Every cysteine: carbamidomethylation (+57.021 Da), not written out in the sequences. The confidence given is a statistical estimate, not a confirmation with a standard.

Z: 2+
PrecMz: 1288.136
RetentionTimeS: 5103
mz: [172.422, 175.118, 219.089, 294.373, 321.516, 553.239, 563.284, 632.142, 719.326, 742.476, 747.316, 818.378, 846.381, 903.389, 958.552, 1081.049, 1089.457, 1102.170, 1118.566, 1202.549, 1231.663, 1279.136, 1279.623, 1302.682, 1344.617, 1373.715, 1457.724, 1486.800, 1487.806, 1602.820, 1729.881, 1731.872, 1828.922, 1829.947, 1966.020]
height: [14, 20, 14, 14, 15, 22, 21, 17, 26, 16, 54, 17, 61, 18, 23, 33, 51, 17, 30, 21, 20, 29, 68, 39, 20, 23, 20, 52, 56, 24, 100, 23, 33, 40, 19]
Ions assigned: y(1) at 175.118 | b(5) at 553.239 | b(7) at 747.316 | b(8) at 846.381 | b(11) at 1089.457 | y(10) at 1118.566 | b(12) at 1202.549 | y(11) at 1231.663 | parent-H2O^2 at 1279.136 | parent-NH3^2 at 1279.623 | y(12) at 1302.682 | b(14) at 1344.617 | y(13) at 1373.715 | b(15) at 1457.724 | y(14) at 1486.800 | y(14) M+1 at 1487.806 | y(17) at 1729.881 | y(19) at 1966.020
Top hit: ANETHGHVGADLAALCSEAALQAIR
Match probability: 0.90
Modified residues: only the fixed ones | Matched intensity: 66% | Bonds covered: 10 of 24 | Source protein: Transitional endoplasmic reticulum ATPase (VCP, P55072) | Residues: 400-424 | Precursor neutral mass: 2574.257 Da | Cleavage: one end was not made by the enzyme

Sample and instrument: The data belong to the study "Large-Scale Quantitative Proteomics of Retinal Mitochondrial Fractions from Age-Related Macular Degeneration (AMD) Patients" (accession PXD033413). Sample species: Homo sapiens. Experimental condition: material: retinal pigment epithelium, organelle-enriched fraction; clinical group: early AMD (Minnesota Grading System stage 2). The sample was digested using trypsin. Acquired on Orbitrap Fusion Lumos.